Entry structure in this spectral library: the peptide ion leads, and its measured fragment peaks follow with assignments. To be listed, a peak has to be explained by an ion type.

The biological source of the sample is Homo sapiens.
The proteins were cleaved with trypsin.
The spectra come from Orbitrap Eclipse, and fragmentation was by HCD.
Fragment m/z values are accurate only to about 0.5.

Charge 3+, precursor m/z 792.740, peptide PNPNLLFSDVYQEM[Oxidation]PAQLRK
184.1 Th / 27 <a2>
212.2 Th / 100 <b2>
325.2 Th / 39 <b6 2+>
406.2 Th / 21 <b4-NH3>
519.2 Th / 19 <b5-NH3>
536.3 Th / 17 <b5>
649.3 Th / 21 <b6>
690.3 Th / 18 <y17 3+ or y11 2+>
712.4 Th / 70 <y6>
796.4 Th / 21 <b7>
859.5 Th / 31 <y7>
860.5 Th / 21 <y7 M+1>
864.4 Th / 32 <y14 2+>
920.9 Th / 24 <y15 2+>
988.5 Th / 36 <y8>
989.5 Th / 20 <y8 M+1>
998.4 Th / 15 <b9>
1035.0 Th / 16 <y17 2+>
1083.5 Th / 69 <y18 2+>
1279.6 Th / 27 <y10>
1280.6 Th / 17 <y10 M+1>
Conf.: 99%

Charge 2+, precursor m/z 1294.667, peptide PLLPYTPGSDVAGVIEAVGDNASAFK
183.1 Th / 46 <a2>
211.1 Th / 100 <b2>
584.2 Th / 36 <b5>
637.2 Th / 34 <y6>
685.3 Th / 39 <b6>
809.4 Th / 67 <y8>
810.4 Th / 39 <y8 M+1>
875.6 Th / 41 <y18 2+>
908.4 Th / 31 <y9>
926.5 Th / 31 <b9>
979.4 Th / 51 <y10>
980.4 Th / 34 <y10 M+1>
1108.5 Th / 31 <y11>
1124.4 Th / 30 <y23-H2O 2+>
1221.4 Th / 36 <y12>
1320.5 Th / 43 <y13>
1377.5 Th / 59 <y14>
1903.8 Th / 80 <y20>
1904.8 Th / 41 <y20 M+1>
Conf.: 99%